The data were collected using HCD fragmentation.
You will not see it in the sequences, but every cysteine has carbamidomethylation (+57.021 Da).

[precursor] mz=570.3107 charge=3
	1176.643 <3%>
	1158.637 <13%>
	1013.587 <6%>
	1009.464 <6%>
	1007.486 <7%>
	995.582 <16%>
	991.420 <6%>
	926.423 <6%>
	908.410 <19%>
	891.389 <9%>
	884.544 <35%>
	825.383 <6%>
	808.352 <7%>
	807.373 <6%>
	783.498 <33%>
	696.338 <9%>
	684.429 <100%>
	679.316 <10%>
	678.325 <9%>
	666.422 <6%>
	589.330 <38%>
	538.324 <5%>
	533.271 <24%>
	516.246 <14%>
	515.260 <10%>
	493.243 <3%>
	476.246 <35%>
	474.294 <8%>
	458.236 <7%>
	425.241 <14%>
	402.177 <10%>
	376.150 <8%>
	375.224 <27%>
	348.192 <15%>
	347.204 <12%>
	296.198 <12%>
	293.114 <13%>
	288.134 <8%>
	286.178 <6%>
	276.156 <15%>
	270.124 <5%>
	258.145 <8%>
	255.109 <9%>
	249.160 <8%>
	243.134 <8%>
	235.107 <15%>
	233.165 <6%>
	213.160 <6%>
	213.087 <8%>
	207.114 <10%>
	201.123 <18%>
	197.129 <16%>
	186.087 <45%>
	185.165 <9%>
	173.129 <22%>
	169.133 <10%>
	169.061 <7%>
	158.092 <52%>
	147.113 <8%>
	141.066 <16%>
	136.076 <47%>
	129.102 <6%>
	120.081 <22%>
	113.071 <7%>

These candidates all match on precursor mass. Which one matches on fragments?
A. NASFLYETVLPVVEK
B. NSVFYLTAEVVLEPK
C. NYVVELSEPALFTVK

Option: A; peptide: NASFLYETVLPVVEK.

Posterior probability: 99%
What each peak is:
m/z 120.081: imm(F)
m/z 129.102: y1-18
m/z 136.076: imm(Y)
m/z 147.113: y1
m/z 158.092: a2
m/z 169.061: b2-17
m/z 169.133: internal PV-28
m/z 173.129: internal TV-28
m/z 185.165: internal VL-28
m/z 186.087: b2
m/z 197.129: internal PV
m/z 201.123: internal TV
m/z 207.114: internal SF-28
m/z 213.160: internal VL
m/z 235.107: internal SF
m/z 255.109: b3-18
m/z 258.145: y2-18
m/z 276.156: y2
m/z 286.178: y5(2+)
m/z 293.114: internal YE
m/z 296.198: internal PVV
m/z 348.192: internal SFL
m/z 375.224: y3
m/z 402.177: b4-18
m/z 425.241: internal PVVE
m/z 474.294: y4
m/z 515.260: b5-18
m/z 516.246: b5-17
m/z 533.271: b5
m/z 666.422: y6-18
m/z 678.325: b6-18
m/z 679.316: b6-17
m/z 684.429: y6
m/z 696.338: b6
m/z 783.498: y7
m/z 807.373: b7-18
m/z 808.352: b7-17
m/z 825.383: b7
m/z 884.544: y8
m/z 908.410: b8-18
m/z 926.423: b8
m/z 995.582: y9-18
m/z 1007.486: b9-18
m/z 1013.587: y9
m/z 1158.637: y10-18
m/z 1176.643: y10